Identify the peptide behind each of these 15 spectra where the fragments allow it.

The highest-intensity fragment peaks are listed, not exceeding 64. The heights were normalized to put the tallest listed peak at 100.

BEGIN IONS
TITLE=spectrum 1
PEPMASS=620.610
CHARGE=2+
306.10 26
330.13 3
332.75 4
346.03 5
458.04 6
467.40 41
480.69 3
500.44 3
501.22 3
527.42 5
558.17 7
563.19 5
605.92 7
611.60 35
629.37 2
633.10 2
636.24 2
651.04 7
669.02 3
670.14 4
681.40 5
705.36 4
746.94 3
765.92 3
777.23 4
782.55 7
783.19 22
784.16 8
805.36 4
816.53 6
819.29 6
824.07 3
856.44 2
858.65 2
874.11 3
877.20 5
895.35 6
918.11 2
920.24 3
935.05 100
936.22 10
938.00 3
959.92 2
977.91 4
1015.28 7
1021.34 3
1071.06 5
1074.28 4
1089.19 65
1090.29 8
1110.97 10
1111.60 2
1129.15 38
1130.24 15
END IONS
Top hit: unassigned

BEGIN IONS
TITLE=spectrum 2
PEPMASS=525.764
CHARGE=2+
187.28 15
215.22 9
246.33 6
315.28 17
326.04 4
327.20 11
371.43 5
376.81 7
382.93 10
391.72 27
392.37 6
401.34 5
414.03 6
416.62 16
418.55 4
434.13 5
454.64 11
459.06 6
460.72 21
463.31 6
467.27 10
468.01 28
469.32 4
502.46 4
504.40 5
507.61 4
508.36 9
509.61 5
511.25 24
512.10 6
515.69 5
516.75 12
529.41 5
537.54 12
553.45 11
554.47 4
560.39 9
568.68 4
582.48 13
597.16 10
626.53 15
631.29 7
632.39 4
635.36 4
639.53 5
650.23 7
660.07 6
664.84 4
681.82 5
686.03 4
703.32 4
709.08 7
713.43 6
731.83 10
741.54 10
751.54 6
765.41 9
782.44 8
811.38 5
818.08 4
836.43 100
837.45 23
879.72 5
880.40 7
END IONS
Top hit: TIADQFEAR, probability 60%
Peak annotations:
y7	836.43
b5-H2O	511.25
y7 M+1	837.45
a2	187.28
prec-H2O²⁺	516.75
y6	765.41
b2	215.22
y5	650.23
b5-H2O M+1	512.10
y2	246.33
b5	529.41
b4	401.34
y4-H2O	504.40

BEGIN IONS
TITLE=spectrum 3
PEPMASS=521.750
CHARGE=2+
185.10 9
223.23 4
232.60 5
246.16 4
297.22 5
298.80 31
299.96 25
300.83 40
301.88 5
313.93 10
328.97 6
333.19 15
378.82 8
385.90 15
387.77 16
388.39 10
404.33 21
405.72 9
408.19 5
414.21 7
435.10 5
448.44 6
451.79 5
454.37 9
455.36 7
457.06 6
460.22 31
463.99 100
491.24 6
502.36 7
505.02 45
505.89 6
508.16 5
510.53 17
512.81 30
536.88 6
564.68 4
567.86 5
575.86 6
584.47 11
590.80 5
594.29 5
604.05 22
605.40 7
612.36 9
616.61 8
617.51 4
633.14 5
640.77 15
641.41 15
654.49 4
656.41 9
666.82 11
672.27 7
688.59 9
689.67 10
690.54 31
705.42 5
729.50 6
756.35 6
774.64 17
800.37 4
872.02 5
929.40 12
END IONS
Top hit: IGS(ph)TLSASAR, probability 75% or IGST(ph)LSASAR, probability 25%
Localization is not certain.
Peak annotations (top candidate):
prec-H2O²⁺	512.81
y4	404.33
y8-H3PO4²⁺	387.77
y3	333.19
y9	929.40
b5-H3PO4	454.37
b7-H3PO4	612.36
y5	491.24
y7	705.42
y2	246.16

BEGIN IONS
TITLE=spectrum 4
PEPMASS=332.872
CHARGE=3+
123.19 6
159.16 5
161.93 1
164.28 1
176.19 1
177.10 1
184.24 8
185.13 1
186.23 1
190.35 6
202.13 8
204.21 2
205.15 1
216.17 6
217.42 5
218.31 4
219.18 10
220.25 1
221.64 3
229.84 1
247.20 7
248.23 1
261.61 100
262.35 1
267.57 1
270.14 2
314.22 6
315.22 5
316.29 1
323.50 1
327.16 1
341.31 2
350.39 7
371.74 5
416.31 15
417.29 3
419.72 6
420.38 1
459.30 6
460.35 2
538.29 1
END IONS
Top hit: no confident match

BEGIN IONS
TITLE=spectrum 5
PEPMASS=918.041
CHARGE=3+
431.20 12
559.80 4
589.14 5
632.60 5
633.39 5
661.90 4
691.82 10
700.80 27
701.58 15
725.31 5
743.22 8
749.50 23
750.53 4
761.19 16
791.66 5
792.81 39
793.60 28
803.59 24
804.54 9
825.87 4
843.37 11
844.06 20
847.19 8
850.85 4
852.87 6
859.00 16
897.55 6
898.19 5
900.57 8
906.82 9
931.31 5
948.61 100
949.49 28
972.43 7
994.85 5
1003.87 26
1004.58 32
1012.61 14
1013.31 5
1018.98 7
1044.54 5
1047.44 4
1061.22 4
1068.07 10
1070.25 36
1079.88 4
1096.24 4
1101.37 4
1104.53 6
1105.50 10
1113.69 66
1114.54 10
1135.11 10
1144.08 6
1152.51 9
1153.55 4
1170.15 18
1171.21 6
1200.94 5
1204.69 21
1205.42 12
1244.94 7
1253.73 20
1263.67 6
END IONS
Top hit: no reliable match

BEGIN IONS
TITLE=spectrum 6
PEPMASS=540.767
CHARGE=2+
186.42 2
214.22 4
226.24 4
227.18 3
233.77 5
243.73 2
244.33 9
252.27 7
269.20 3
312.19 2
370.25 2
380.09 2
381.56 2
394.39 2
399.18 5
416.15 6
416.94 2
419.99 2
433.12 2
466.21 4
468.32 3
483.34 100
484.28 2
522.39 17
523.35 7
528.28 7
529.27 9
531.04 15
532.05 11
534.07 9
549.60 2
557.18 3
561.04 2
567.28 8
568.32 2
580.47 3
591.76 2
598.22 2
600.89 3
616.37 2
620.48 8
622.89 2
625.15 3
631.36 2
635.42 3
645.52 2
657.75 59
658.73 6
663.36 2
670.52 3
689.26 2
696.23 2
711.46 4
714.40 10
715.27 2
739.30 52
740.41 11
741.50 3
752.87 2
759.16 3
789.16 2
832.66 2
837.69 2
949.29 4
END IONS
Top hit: unassigned

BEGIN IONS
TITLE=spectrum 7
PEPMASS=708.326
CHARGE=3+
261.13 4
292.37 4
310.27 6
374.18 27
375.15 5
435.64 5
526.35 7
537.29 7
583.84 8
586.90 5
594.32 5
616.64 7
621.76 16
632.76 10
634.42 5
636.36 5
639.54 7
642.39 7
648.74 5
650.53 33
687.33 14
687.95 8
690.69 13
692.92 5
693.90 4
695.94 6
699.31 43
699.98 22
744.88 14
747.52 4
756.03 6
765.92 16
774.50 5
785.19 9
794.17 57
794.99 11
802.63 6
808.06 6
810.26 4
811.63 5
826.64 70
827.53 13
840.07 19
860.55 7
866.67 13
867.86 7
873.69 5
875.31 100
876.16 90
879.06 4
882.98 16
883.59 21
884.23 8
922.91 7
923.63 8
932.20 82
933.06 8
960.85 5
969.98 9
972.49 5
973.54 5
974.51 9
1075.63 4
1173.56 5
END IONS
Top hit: M(ox)LIYGGDERPDT(ph)PQHIGK, probability 95%
Peak annotations:
y15²⁺	875.31
y16²⁺	932.20
y15-H3PO4²⁺ or b14-H2O²⁺	826.64
y14²⁺	794.17
b3	374.18
y16-H3PO4²⁺	882.98
y16³⁺	621.76
y14-H3PO4²⁺	744.88
y15-H2O²⁺	866.67
b11²⁺	632.76
y9-H3PO4	974.51
y14-H2O²⁺ or y14-NH3²⁺	785.19
y12-H3PO4²⁺	687.95
y7	860.55
b4	537.29
b9²⁺	526.35
b5	594.32
b3 M+1	375.15
b2	261.13

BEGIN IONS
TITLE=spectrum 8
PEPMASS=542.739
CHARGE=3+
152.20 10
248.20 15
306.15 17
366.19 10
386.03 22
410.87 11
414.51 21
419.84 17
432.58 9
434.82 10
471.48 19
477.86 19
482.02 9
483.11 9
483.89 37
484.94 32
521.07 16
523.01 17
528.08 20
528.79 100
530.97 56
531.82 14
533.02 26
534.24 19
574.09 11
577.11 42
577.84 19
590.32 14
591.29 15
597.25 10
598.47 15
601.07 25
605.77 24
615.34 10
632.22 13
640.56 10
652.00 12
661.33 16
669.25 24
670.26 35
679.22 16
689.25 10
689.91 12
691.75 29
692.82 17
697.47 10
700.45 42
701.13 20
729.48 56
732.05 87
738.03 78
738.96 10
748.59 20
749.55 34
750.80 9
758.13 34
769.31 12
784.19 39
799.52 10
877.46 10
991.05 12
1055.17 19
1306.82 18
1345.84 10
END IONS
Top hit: unassigned

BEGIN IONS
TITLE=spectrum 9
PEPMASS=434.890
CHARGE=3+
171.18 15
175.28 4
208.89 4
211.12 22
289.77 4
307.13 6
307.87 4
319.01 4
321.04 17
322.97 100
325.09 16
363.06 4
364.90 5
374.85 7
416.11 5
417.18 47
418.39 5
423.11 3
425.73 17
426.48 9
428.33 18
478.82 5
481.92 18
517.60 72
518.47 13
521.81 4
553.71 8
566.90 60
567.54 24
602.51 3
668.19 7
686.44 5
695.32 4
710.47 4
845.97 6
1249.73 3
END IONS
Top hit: unknown

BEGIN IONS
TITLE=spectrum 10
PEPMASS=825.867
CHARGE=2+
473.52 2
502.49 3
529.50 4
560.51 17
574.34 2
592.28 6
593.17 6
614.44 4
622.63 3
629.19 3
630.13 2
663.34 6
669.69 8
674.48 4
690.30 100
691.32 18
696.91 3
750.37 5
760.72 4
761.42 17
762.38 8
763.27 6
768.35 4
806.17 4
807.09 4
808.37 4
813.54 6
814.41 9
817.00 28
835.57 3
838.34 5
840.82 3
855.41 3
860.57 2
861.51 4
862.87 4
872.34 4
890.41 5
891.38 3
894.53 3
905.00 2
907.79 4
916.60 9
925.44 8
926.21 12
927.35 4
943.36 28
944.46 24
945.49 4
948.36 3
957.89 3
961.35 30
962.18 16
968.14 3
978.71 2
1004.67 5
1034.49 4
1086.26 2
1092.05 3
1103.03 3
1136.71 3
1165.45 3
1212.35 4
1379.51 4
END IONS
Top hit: ATC(cam)NLSGSVAPPGS(ph)PR, probability 99%
Peak annotations:
y6	690.30
b10	961.35
b10-H2O	943.36
prec-H2O²⁺	817.00
y6 M+1	691.32
y7	761.42
b5	560.51
b10 M+1	962.18
y7-H3PO4	663.34
y5	593.17
y6-H3PO4	592.28
b9	890.41
b9-H2O	872.34
b14	1379.51
b9 M+1	891.38
b6-H2O	629.19

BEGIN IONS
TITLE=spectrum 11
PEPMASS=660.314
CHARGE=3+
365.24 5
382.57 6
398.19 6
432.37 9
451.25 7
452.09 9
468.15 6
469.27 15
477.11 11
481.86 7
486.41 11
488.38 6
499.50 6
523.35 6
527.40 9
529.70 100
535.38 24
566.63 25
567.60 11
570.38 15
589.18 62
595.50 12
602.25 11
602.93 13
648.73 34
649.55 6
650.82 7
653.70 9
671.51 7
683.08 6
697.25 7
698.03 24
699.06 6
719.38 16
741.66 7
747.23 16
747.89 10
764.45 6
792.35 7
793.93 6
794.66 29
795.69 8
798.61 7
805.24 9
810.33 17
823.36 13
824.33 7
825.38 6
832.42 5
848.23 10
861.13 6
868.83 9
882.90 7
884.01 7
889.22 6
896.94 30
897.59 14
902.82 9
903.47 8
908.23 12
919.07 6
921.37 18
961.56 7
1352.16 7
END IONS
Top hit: no confident match

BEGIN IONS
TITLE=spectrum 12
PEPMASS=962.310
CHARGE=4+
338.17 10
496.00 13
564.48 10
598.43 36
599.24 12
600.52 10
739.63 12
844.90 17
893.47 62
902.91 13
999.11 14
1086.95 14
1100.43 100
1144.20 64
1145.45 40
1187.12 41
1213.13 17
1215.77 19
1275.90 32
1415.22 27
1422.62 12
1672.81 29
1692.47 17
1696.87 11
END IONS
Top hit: no confident match

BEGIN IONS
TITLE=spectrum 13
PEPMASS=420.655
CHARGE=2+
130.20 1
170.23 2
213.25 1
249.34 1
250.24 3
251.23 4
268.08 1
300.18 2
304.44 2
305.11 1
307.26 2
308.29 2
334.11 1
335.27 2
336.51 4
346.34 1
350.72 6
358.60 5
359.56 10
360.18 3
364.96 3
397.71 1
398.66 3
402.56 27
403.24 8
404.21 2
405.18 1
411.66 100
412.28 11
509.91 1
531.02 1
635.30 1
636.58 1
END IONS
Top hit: no confident match

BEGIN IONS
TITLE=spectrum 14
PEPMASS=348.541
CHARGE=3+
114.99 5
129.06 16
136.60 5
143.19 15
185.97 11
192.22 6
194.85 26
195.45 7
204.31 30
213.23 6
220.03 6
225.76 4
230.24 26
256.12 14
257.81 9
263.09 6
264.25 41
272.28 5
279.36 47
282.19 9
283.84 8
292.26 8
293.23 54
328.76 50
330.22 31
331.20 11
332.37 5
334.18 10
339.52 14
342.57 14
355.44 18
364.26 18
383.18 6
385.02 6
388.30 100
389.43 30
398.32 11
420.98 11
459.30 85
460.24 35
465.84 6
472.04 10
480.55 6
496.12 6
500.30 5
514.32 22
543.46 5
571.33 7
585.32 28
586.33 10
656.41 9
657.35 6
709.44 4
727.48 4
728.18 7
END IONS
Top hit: HHLAVPTLR, probability 30% or KTSAAPVLTR, probability 10%
Another sequence also explains some of the peaks.
Peak annotations (top candidate):
b3	388.30
b4	459.30
y5²⁺	293.23
b4 M+1	460.24
y5	585.32
b3²⁺	194.85
b4²⁺	230.24
y5 M+1	586.33
y6	656.41

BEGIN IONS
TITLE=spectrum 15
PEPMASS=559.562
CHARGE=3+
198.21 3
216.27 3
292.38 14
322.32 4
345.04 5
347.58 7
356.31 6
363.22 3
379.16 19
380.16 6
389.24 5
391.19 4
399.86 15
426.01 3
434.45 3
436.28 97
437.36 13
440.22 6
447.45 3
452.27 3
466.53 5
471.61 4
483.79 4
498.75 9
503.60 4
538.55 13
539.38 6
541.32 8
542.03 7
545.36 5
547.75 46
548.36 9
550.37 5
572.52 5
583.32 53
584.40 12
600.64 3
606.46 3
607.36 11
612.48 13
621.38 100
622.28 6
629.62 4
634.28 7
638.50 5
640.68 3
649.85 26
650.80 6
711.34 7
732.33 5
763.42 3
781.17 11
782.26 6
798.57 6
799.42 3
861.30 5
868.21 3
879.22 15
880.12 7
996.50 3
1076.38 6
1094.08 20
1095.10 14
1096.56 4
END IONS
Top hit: DGTQS(ph)YFSQFGGFR, probability 80% or DGT(ph)QSYFSQFGGFR, probability 20%
Localization is not certain.
Peak annotations (top candidate):
b10²⁺	621.38
y4	436.28
y5	583.32
b9²⁺	547.75
b11²⁺	649.85
y3	379.16
b7	879.22
y7²⁺	399.86
y5²⁺	292.38
y4 M+1	437.36
b10-H2O²⁺	612.48
b9-H2O²⁺	538.55
y5 M+1	584.40
y13²⁺ or b7-H3PO4	781.17
b9-H3PO4²⁺	498.75
b6-H3PO4	634.28
b7 M+1	880.12
y6	711.34
b9-H2O	1076.38
y3 M+1	380.16
b7²⁺	440.22
b7-H2O	861.30
b8²⁺	483.79

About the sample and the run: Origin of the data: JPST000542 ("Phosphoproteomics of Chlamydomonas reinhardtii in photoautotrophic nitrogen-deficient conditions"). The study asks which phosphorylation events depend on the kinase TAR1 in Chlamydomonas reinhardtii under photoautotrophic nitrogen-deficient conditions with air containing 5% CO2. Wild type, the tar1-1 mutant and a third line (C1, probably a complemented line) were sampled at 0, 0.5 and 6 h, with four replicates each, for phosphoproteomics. Protein digestion was performed with trypsin. Acquired on LTQ Orbitrap. Fragments were measured at unit resolution, so match them within 0.5 m/z.